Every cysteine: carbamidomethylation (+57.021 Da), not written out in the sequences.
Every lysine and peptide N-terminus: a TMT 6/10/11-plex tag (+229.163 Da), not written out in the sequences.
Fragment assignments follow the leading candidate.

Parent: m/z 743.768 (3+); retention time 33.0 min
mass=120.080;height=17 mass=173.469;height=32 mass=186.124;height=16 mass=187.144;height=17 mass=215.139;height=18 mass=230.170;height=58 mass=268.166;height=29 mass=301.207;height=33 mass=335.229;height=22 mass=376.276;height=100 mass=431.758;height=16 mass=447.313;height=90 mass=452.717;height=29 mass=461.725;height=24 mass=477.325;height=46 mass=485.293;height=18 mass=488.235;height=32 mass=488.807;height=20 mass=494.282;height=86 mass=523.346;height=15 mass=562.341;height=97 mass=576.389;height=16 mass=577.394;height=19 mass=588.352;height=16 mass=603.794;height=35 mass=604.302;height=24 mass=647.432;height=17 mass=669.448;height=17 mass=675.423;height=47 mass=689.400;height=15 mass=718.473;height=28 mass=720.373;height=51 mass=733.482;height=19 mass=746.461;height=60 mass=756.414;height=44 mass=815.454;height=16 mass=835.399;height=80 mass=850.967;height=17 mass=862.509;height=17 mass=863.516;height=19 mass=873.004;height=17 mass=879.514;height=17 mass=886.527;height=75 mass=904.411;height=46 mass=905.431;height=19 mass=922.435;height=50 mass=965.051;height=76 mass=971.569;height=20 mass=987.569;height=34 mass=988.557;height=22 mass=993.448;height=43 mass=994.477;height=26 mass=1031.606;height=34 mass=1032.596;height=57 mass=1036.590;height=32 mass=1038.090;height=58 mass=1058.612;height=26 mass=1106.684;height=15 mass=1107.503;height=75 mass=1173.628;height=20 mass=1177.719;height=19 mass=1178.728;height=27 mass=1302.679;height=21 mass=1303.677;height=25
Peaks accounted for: 376.276 [y1]; 965.051 [y17^2]; 230.170 [whole tag]; 477.325 [y2]; 301.207 [b1]; 718.473 [y5]; 485.293 [b3]; 873.004 [y15^2]; 879.514 [b7]; 647.432 [y4]; 576.389 [y3]
Peptide call: APSPPLSLLAPTDAAVTK, carrying a sodium ion in place of a proton (+21.982 Da) at an undetermined site, weak, 40% or another sequence or form, weak, 60%
Neutral mass: 2228.282 Da

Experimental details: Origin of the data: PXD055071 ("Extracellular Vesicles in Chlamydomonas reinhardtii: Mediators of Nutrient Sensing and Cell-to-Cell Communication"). Sampled organism(s): Chlamydomonas reinhardtii. Recorded for this sample: material: extracellular vesicles from culture medium. Digestion protease: trypsin. The fragmentation method was HCD, and the measurements were made on Orbitrap Fusion.